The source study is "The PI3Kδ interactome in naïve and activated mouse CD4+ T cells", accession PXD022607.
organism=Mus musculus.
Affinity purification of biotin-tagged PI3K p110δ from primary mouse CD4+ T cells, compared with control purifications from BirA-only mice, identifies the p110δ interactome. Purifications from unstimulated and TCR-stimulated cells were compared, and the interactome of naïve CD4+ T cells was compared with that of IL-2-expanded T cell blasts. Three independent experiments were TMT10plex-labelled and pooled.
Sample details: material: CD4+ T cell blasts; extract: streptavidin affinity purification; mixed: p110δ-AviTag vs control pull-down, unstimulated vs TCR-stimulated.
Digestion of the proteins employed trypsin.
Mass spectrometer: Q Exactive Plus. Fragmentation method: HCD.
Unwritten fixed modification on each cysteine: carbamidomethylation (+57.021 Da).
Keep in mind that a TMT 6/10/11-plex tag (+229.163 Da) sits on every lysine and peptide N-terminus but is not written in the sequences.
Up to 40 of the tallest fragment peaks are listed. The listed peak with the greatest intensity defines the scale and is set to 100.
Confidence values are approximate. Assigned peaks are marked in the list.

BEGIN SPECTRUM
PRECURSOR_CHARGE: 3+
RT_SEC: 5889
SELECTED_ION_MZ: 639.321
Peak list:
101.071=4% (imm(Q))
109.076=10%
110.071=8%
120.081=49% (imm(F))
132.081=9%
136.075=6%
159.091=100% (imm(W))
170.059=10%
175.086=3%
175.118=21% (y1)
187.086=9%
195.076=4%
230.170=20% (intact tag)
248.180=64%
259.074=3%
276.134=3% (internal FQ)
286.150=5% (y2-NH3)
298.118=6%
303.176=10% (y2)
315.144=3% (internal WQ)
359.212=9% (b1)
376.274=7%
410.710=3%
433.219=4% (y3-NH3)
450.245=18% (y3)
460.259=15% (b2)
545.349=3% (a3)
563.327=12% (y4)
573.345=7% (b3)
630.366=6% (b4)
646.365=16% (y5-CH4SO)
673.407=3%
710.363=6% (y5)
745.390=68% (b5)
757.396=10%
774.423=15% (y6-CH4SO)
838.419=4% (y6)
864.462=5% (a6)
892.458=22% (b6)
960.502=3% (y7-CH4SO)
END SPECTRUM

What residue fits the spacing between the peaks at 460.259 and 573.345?
The separation is 113.086, consistent with leucine or isoleucine (L/I) at residue mass 113.084.

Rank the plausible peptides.
ETIGDFWQM[+15.9949]IFQR
Confidence in the match: 99%

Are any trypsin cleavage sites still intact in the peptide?
None.

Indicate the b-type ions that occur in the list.
b1, b2, b3, b4, b5 and b6.

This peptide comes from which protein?
Receptor-type tyrosine-protein phosphatase C (Ptprc, P06800), residues 1030 to 1042; it is shared, with other genes numbering 1.